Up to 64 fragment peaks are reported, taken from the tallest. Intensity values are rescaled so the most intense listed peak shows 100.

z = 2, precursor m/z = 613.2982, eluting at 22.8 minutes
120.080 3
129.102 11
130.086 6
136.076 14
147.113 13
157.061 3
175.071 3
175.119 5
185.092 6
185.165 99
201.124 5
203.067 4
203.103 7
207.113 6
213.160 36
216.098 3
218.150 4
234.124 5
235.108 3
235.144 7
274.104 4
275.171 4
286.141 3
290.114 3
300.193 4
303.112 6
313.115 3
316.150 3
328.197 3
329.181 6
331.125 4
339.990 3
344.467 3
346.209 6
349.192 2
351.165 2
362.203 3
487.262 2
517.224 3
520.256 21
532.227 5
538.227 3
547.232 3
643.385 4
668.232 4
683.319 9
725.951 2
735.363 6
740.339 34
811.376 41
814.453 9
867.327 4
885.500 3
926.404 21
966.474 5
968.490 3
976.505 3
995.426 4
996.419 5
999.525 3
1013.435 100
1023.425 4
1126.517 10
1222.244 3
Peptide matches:
  VLSDAGYC[+71.0371]QAK (90%)
Modified residues: propionamide on C8; Molecular formula: C52H84N14O18S; Calculated mass: 1224.5809 Da; Precursor error: +0.8 ppm; Cleavages seen: 10 of 10; Protein: Elongation factor Tu (tuf, A5FIJ9); Position in protein: 35-45; Species: Flavobacterium johnsoniae; Observed mass: 1224.582 Da
What each peak is: 129.102 is y1-H2O+; 130.086 is y1-NH3+; 136.076 is imm(Y); 147.113 is y1+; 175.071 is int. SD-CO; 185.165 is a2+; 201.124 is y2-NH3+; 203.067 is int. SD; 213.160 is b2+; 218.150 is y2+; 274.104 is int. SDA; 300.193 is b3+; 303.112 is int. C[+71.0371]Q; 316.150 is int. LSD; 328.197 is y3-H2O+; 329.181 is y3-NH3+; 331.125 is int. SDAG; 346.209 is y3+; 520.256 is y4+; 683.319 is y5+; 740.339 is y6+; 811.376 is y7+; 926.404 is y8+; 995.426 is y9-H2O+; 1013.435 is y9+; 1126.517 is y10+

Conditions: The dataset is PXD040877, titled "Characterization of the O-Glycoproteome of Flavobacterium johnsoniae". The sample comes from Flavobacterium johnsoniae UW101. The study characterises the O-glycoproteome of the gliding Bacteroidota bacterium Flavobacterium johnsoniae, identifying glycosylation sites and the major glycan structure. Cells were fractionated into membrane (cell envelope), soluble and culture fluid fractions. Each fraction was separated by SDS-PAGE into 12 bands and analysed. The sample: strain: UW101; extract: SDS-PAGE gel bands, trypsin digest. Enzyme: trypsin. Source instrument: Orbitrap Fusion Lumos.